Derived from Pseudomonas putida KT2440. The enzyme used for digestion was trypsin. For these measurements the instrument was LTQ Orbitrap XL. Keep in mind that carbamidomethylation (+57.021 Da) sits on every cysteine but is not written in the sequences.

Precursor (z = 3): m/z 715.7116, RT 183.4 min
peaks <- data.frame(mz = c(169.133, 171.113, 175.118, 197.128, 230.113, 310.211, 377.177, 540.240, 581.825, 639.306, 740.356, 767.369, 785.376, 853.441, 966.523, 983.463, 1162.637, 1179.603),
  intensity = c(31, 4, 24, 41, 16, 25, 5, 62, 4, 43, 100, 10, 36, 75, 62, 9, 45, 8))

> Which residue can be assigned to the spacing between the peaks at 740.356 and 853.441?
Peak-to-peak difference 113.085; matches leucine or isoleucine (L/I), residue mass 113.084.

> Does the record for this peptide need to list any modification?
No modifications to list.

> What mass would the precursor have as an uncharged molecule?
2144.113 Da, where the mass equals 3 times (m/z − 1.00728).

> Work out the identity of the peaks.
175.118 = y1, 377.177 = y3, 540.240 = y4, 639.306 = y5, 740.356 = y6, 853.441 = y7, 966.523 = y8, 1162.637 = y10, 581.825 = y10^2, 230.113 = b2, 785.376 = b8, 1179.603 = b12, 767.369 = b8-H2O, 169.133 = int. PV-CO, 171.113 = int. GL, 197.128 = int. PV, 310.211 = int. PVI

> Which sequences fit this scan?
TQGQEAGLPTPVIITVYSDR, probability 0.99

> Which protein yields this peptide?
Large ribosomal subunit protein uL11 (rplK, Q88QP5), residues 46 to 65.

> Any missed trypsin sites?
No missed cleavages.

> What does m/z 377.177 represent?
That's y3 at m/z 377.177, in other words the last 3 residues (SDR), charge 1+.

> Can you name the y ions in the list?
y1, y3, y4, y5, y6, y7, y8 and y10.